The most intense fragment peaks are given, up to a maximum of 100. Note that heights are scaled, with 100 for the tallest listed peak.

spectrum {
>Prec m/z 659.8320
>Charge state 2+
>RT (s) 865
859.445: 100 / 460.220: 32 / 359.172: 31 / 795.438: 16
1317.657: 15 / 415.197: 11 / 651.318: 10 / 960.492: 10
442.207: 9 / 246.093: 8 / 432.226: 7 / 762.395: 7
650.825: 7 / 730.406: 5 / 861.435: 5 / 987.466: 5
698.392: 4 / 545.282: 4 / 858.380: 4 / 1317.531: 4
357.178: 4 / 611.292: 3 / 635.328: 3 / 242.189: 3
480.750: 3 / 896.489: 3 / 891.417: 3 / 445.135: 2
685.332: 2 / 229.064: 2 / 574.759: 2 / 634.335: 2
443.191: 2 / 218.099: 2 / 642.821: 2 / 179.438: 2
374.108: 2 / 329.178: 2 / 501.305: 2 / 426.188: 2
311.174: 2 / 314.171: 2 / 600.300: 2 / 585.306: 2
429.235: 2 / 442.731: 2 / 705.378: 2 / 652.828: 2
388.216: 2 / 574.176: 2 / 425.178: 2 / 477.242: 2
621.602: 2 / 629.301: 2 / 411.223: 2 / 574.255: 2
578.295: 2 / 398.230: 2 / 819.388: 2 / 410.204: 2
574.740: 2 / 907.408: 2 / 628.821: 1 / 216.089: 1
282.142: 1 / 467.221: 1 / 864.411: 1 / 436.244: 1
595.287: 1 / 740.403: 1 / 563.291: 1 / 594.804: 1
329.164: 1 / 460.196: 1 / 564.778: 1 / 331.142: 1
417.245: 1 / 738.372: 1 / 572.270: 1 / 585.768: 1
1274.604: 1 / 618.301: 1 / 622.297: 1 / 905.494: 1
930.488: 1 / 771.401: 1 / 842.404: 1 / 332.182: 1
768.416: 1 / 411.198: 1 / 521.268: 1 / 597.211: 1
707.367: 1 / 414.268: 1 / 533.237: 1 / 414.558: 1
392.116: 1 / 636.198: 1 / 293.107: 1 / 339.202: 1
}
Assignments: 563.291 [y4], 634.335 [y5 +A], 705.378 [y6 +A], 762.395 [y7 +G], 859.445 [y8 +P], 960.492 [y9 +T], 480.750 [y9²⁺], 246.093 [b2 +MN], 359.172 [b3 +L], 460.220 [b4 +T], 685.332 [b7 +PGA], 545.282 [y4-H2O], 698.392 [y7-CH4SO], 842.404 [y8-NH3], 896.489 [y9-CH4SO], 585.306 [y11-H2O²⁺], 229.064 [b2-NH3], 442.207 [b4-H2O], 443.191 [b4-NH3], 738.372 [b8-H2O], 218.099 [a2], 432.226 [a4], 650.825 [precursor-H2O²⁺], 651.318 [precursor-NH3²⁺]
Top candidate: MNLTPGAAQM(ox)LR (99%)
Calculated mass: 1317.6533 Da
Precursor error: -2.9 ppm
Intensity explained: 59%
Cleavages seen: 7 of 11
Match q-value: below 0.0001
From protein: PDZ/DHR/GLGF domain protein (Amuc_1844, B2UN50)
Position in protein: 220-231
Species: Akkermansia muciniphila
Precursor neutral mass: 1317.649 Da

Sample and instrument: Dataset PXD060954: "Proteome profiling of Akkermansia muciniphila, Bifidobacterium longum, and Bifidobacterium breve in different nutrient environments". Species of origin: Akkermansia muciniphila ATCC BAA-835. Sample conditions: strain: ATCC BAA-835; treatment: monoculture; medium: BHI base medium; material: cell pellet; time: 24 h. Protein cleavage by trypsin. The instrument was timsTOF Pro.